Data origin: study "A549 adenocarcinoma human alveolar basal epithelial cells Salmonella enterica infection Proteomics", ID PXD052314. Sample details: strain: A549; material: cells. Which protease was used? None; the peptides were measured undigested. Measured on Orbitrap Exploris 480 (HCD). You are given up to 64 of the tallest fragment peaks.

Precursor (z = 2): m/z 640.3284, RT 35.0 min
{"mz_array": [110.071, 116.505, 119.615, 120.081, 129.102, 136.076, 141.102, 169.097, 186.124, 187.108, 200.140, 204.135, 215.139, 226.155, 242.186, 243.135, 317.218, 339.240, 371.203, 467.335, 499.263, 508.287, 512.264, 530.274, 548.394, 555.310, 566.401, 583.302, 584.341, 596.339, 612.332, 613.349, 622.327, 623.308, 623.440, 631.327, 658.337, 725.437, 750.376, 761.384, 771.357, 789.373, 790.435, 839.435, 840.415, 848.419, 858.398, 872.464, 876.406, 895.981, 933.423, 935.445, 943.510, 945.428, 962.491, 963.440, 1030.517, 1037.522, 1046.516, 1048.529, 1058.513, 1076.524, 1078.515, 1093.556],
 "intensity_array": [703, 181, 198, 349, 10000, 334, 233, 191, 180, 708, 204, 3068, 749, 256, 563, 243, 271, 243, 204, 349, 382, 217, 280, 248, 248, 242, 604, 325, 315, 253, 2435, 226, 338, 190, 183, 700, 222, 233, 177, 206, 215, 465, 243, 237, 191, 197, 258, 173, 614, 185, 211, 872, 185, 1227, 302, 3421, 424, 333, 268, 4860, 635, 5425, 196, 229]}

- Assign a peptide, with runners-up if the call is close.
  EIMRAGMSSLKG [0.99]

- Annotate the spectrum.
  186.124,y2-H2O
187.108,y2-NH3
204.135,y2
215.139,a2
242.186,int. LK
243.135,b2
317.218,y3
512.264,b4-H2O
530.274,b4
583.302,b5-H2O
622.327,y6
631.327,p-H2O²⁺
658.337,b6
750.376,y8
761.384,a7
771.357,b7-H2O
789.373,b7
858.398,b8-H2O
876.406,b8
935.445,a9
945.428,b9-H2O
963.440,b9
1037.522,y10
1048.529,a10
1058.513,b10-H2O
1076.524,b10

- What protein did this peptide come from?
  T-complex protein 1 subunit zeta (CCT6A, P40227, Homo sapiens), residues 520 to 531.

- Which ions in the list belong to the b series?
  b2, b4, b6, b7, b8, b9 and b10.

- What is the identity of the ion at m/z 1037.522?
  m/z 1037.522, ion y10, the last 10 residues (MRAGMSSLKG), charge 1+.